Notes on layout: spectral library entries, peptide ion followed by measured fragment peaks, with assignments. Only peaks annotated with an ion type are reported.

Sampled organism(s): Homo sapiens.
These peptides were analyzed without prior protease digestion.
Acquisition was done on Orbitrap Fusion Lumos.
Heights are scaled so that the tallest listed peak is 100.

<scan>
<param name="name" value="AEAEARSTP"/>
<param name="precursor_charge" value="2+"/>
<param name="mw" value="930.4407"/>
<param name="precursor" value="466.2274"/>
<mz_array>731.371 201.088 173.093 660.333 816.388 531.290 116.071 842.403 788.393 713.361 102.055 860.415 272.125 460.253 357.189 715.341 798.377 687.344</mz_array>
<intensity_array>100 37 33 24 19 18 17 13 10 9 6 5 4 3 2 2 2 2</intensity_array>
<assignment>"y7" "b2" "a2" "y6" "b8" "y5" "y1" "y8-H2O" "a8" "y7-H2O" "E immonium" "y8" "b3" "y4" "EAR internal" "b7" "b8-H2O" "a7"</assignment>
</scan>
Probability: 99%

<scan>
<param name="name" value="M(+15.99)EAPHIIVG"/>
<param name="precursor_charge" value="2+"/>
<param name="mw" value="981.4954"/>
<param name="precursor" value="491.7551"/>
<mz_array>695.321 582.236 808.405 631.322 744.407 780.410 175.108 518.238 667.326 635.390 706.427 348.124 249.091 843.476 461.289 277.086 235.120 213.161 110.072 185.165 554.240 560.357 348.204</mz_array>
<intensity_array>100 82 71 35 27 19 17 16 12 8 7 6 6 6 6 6 5 5 5 4 4 4 4</intensity_array>
<assignment>"b6" "b5" "b7" "b6-CH4SO" "b7-CH4SO" "a7" "y2" "b5-CH4SO" "a6" "y6" "y7" "b3" "a2" "b8-CH4SO" "PHII internal" "b2" "PH internal" "IV internal" "H immonium" "IV-CO internal" "a5" "PHIIV internal" "PHI internal"</assignment>
</scan>
Probability: 99%

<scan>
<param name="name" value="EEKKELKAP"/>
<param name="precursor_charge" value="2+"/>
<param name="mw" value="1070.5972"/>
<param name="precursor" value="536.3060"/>
<mz_array>1071.609 938.535 956.545 116.071 885.508 867.497 187.109 813.523 757.413 739.402 942.566 685.428 928.553 644.328 626.318 499.326 924.556 231.099 497.274 315.204 259.094 515.285 557.332</mz_array>
<intensity_array>100 73 59 21 16 14 14 9 6 4 4 3 3 3 2 2 2 2 1 1 1 1 1</intensity_array>
<assignment>"parent" "b8-H2O" "b8" "y1" "b7" "b7-H2O" "y2" "y7" "b6" "b6-H2O" "y8" "y6" "a8" "b5" "b5-H2O" "KKEL internal" "y8-H2O" "a2" "b4-H2O" "y3" "b2" "b4" "y5"</assignment>
</scan>
Probability: 99%

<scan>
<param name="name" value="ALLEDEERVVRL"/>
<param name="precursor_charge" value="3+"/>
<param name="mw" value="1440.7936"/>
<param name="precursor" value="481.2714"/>
<mz_array>1257.684 1144.599 157.134 1015.556 1370.768 185.129 900.529 1126.587 771.485 243.135 215.140 998.529</mz_array>
<intensity_array>100 45 11 9 8 4 4 4 2 2 2 1</intensity_array>
<assignment>"y10" "y9" "a2" "y8" "y11" "b2" "y7" "y9-H2O" "y6" "LE internal" "LE-CO internal" "y8-NH3"</assignment>
</scan>
Probability: 99%